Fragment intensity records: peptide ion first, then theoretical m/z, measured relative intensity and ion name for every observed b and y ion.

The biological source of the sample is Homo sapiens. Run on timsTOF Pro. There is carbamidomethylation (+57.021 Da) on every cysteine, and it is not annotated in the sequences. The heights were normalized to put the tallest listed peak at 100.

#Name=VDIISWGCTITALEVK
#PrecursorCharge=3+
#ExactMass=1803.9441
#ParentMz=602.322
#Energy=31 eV
328.187 ... 73 <b3> | 375.224 ... 21 <y3> | 441.271 ... 100 <b4>
488.308 ... 57 <y4> | 660.393 ... 59 <y6> | 771.404 ... 39 <b7>
773.477 ... 71 <y7> | 874.524 ... 36 <y8> | 1091.577 ... 65 <y10>
1364.688 ... 32 <y12>

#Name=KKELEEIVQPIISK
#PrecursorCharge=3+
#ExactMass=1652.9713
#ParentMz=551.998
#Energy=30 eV
347.229 ... 65 <y3> | 379.208 ... 60 <b6²⁺> | 435.750 ... 47 <b7²⁺>
460.313 ... 57 <y4> | 499.324 ... 48 <b4> | 549.314 ... 36 <b9²⁺>
557.366 ... 98 <y5> | 628.366 ... 41 <b5> | 685.424 ... 42 <y6>
757.409 ... 36 <b6> | 784.493 ... 47 <y7> | 870.493 ... 100 <b7>
969.562 ... 41 <b8>

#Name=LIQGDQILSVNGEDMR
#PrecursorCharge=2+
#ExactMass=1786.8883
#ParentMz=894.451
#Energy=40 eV
355.234 ... 100 <b3> | 412.255 ... 47 <b4> | 607.250 ... 61 <y5>
655.341 ... 24 <b6> | 768.425 ... 84 <b7> | 881.509 ... 47 <b8>
907.394 ... 52 <y8> | 1020.478 ... 38 <y9> | 1261.620 ... 36 <y11>

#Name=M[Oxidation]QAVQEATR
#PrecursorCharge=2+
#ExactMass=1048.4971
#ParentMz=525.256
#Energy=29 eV
347.138 ... 52 <b3> | 347.204 ... 87 <y3> | 476.246 ... 54 <y4>
604.305 ... 100 <y5> | 703.373 ... 35 <y6> | 774.410 ... 42 <y7>
902.469 ... 73 <y8>

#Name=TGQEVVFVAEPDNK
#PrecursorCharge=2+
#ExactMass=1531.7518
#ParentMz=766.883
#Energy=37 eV
261.156 ... 8 <y2> | 287.135 ... 16 <b3> | 376.183 ... 8 <y3>
416.178 ... 53 <b4> | 473.235 ... 100 <y4> | 515.246 ... 46 <b5>
602.278 ... 24 <y5> | 614.314 ... 29 <b6> | 673.315 ... 59 <y6>
761.383 ... 30 <b7> | 772.384 ... 51 <y7> | 860.451 ... 12 <b8>
919.452 ... 61 <y8> | 931.488 ... 9 <b9> | 1018.520 ... 55 <y9>
1060.531 ... 13 <b10> | 1117.589 ... 24 <y10> | 1246.631 ... 21 <y11>
1374.690 ... 2 <y12>

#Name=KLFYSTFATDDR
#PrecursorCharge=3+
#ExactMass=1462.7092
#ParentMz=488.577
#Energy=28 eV
290.146 ... 58 <y2> | 405.173 ... 75 <y3> | 506.221 ... 100 <y4>
552.318 ... 31 <b4> | 577.258 ... 64 <y5> | 639.350 ... 32 <b5>
668.314 ... 29 <y11²⁺> | 724.326 ... 35 <y6> | 740.398 ... 28 <b6>
912.406 ... 26 <y8> | 958.503 ... 17 <b8> | 1075.469 ... 43 <y9>